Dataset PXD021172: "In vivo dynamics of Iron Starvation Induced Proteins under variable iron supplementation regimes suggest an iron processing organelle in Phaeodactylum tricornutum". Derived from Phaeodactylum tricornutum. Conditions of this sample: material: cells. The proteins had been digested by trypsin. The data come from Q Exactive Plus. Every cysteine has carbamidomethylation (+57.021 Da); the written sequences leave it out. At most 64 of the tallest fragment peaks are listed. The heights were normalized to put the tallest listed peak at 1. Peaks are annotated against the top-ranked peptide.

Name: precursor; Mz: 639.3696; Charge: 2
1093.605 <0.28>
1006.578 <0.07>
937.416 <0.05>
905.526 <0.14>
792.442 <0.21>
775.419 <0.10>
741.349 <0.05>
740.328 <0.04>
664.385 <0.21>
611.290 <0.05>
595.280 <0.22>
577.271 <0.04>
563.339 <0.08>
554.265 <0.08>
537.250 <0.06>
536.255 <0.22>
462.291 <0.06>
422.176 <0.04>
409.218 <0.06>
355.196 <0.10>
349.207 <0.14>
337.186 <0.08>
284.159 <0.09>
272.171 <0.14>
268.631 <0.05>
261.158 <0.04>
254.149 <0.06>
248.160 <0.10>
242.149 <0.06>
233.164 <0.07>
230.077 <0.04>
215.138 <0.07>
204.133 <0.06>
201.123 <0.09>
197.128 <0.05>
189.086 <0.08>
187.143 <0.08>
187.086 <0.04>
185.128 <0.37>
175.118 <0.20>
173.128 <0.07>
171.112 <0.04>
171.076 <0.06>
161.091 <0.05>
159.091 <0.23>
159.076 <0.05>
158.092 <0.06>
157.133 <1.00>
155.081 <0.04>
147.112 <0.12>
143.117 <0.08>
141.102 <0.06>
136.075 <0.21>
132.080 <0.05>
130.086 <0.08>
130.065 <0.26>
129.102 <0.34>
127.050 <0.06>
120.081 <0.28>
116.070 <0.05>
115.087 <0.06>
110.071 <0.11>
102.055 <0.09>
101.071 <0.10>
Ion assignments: 147.11 is y1; 248.16 is y2; 349.21 is y3; 462.29 is y4; 563.34 is y5; 664.39 is y6; 792.44 is y7; 905.53 is y8; 1006.58 is y9; 1093.61 is y10; 185.13 is b2; 129.10 is y1-H2O; 130.09 is y1-NH3; 775.42 is y7-NH3; 254.15 is b3-H2O; 355.20 is b4-H2O; 157.13 is a2; 161.09 is int ST-CO; 171.08 is int ST-H2O; 173.13 is int IS-CO; 187.14 is int TL-CO; 189.09 is int ST; 197.13 is int TL-H2O; 201.12 is int IS; 215.14 is int TL; 242.15 is int LQ; 101.07 is imm. Q
Best candidate: AISTLQTTLTTK
Match confidence: 0.99
Elemental formula: C55H100N14O20
Monoisotopic mass: 1276.7238 Da
Error: +0.6 ppm
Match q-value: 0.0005
Protein match: Molybdate-anion transporter (PTTT1_LOCUS47994, A0A8J9T5L7)
Termini: one end was not made by the enzyme
Residues the ladder does not order: A1-I2